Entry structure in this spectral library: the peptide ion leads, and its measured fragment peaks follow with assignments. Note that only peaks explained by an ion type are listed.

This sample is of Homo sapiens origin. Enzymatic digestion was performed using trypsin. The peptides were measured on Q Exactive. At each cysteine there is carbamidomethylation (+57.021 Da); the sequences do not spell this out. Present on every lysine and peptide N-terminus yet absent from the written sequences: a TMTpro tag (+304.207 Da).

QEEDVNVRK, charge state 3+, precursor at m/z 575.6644
305.212 15 intact tag
433.271 11 b(1)
451.319 15 y(1)
460.303 13 y(5)^2
590.392 13 y(2)-NH3
691.356 9 b(3)
806.383 100 b(4)
905.449 11 b(5)
Estimated confidence: 0.99

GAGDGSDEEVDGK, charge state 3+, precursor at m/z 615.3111
451.319 20 y(1)
490.293 9 b(3)
508.340 68 y(2)
605.320 19 b(4)
623.367 100 y(3)
662.343 20 b(5)
722.434 18 y(4)
749.372 18 b(6)
864.399 46 b(7)
Estimated confidence: 0.99